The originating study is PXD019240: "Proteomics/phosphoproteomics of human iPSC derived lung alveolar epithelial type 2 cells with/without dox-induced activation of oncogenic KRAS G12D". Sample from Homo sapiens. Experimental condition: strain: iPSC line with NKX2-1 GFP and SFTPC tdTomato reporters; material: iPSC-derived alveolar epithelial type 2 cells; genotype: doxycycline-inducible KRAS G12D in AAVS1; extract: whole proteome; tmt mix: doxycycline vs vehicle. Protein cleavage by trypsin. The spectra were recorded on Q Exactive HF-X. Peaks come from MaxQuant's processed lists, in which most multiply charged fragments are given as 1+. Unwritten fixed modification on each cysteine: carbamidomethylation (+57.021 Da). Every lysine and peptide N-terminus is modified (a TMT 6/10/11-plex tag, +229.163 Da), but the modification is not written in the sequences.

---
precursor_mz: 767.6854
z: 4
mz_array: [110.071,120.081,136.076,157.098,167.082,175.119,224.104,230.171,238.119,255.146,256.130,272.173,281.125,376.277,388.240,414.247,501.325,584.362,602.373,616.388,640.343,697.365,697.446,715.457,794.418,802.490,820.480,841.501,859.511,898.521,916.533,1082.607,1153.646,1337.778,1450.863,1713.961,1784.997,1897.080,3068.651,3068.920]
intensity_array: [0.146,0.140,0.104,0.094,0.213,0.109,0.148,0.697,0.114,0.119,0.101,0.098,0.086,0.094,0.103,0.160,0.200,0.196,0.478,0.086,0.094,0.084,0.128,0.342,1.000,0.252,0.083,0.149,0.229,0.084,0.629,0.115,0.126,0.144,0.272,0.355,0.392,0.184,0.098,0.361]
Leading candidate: ASLTLSGGPSALAFDLSKVPGPEAAPR, confident
Monoisotopic mass: 3066.7119 Da
Share of listed intensity explained: 74%
Cleavages seen: 16 of 26
Protein match: Protein PAXX (PAXX, Q9BUH6)
Location: 94-120
Observed mass: 3066.712 Da
Peak labels: 120.081 [imm. F], 175.119 [y1], 230.171 [tag ion], 238.119 [PSA-H2O internal], 255.146 [y2-NH3], 256.130 [PSA internal], 272.173 [y2], 388.240 [b2], 414.247 [y4], 501.325 [b3], 584.362 [b4-H2O], 602.373 [b4], 640.343 [y6], 697.365 [y7], 697.446 [b5-H2O], 715.457 [b5], 794.418 [y8], 802.490 [b6], 841.501 [b7-H2O], 859.511 [b7], 898.521 [b8-H2O], 916.533 [b8], 1082.607 [b10-H2O], 1153.646 [b11-H2O], 1337.778 [y11], 1450.863 [y12], 1897.080 [y16]